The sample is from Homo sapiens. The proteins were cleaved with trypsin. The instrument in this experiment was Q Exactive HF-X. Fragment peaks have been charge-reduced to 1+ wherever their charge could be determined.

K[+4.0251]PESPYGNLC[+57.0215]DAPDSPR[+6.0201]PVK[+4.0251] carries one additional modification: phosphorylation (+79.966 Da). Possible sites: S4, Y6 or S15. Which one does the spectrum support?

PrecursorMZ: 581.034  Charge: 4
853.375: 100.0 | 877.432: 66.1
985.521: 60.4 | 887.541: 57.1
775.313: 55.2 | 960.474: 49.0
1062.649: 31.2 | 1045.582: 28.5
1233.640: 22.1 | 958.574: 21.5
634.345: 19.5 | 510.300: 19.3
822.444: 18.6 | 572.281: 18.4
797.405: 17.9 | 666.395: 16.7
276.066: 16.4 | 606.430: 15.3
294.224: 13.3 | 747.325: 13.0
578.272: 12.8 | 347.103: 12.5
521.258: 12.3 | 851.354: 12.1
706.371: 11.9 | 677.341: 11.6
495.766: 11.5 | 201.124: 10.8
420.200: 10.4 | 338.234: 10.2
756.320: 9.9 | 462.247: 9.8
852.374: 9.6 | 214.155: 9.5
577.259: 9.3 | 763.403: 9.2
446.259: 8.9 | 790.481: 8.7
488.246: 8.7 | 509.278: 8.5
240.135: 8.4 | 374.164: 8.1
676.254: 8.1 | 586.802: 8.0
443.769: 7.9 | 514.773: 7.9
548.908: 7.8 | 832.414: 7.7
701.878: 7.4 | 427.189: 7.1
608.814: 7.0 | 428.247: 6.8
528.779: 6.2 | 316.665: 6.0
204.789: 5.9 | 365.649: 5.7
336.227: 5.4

The site is S15, and the peptide is written K[+4.0251]PESPYGNLC[+57.0215]DAPDS[+79.9663]PR[+6.0201]PVK[+4.0251]. On the basis of b6 at 706.371, b8 at 877.432 and y8 at 985.521, the site that fits is S15, not Y6. S15, not S4, is consistent with b6 at 706.371, b8 at 877.432 and y8 at 985.521.

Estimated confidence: 99%
Matched peaks: 877.432: b8, 985.521: y8, 887.541: y8-H3PO4, 1233.640: y11-H3PO4, 958.574: y9-H3PO4, 606.430: y5, 347.103: C[+57.0215]DA internal, 706.371: b6, 495.766: b9 2+, 338.234: y6-H3PO4 2+, 763.403: b7, 446.259: b4, 790.481: y7-H3PO4, 428.247: b4-H2O, 528.779: y9 2+